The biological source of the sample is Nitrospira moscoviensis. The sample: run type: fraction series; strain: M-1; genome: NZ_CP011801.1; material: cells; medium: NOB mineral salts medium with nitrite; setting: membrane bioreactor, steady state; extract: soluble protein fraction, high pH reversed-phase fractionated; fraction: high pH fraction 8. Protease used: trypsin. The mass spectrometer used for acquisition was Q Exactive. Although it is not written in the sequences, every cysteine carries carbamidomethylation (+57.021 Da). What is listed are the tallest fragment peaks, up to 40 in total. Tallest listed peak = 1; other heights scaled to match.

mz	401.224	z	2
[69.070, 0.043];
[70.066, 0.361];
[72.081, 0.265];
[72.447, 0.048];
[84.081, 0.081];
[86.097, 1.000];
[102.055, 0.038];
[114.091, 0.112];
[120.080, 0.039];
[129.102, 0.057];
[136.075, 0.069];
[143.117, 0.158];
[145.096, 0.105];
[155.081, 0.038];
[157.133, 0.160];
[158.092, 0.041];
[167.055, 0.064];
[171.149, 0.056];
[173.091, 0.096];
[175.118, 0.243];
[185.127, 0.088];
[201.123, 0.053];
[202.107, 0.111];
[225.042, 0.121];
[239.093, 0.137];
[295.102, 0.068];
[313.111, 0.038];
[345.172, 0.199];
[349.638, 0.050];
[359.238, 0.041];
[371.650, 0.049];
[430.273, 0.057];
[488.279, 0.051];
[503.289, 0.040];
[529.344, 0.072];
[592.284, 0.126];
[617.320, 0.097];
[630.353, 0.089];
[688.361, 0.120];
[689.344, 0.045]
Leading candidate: IAEEAIR [75%] / IAEELAR [15%]
More than one sequence is compatible with the scan.
Precursor neutral mass: 800.433 Da
Peak annotations for the leading candidate: 86.097 imm L/I; 175.118 y1; 157.133 a2; 688.361 y6; 617.320 y5; 185.127 b2; 488.279 y4; 158.092 y1-NH3; 359.238 y3; 102.055 imm E